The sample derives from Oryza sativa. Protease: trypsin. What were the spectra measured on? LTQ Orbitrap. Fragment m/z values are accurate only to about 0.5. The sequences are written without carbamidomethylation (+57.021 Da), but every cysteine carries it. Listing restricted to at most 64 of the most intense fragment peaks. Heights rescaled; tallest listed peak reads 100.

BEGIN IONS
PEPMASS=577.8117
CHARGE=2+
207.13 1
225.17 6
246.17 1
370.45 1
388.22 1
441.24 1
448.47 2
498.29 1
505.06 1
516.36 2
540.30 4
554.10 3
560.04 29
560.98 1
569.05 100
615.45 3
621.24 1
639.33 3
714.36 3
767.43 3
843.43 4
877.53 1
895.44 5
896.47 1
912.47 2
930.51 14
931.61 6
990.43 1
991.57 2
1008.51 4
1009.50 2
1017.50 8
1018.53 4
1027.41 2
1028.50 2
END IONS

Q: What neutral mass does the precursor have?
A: Result 1153.609 Da; calc: (m/z − 1.00728) × 2.

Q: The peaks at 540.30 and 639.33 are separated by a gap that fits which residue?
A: Gap: 99.03 | Match: valine (V) | Residue mass: 99.07

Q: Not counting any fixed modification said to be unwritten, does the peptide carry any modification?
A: Modifications to report: none.

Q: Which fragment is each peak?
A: y3 +QIK (388.22), y4 +Q (516.36), y5 +V (615.45), y6 +V (714.36), y7 +E (843.43), y8 +S (930.51), y9 +S (1017.50), b2 +HS (225.17), b5 +SEV (540.30), b6 +V (639.33), b7 +Q (767.43), b8 +Q (895.44), b9 +I (1008.51), b2-H2O (207.13), precursor-H2O^2 (569.05), b8+i (896.47), y8+i (931.61), b9+i (1009.50), y9+i (1018.53)

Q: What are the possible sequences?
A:
#1 HSSEVVQQIK, 99%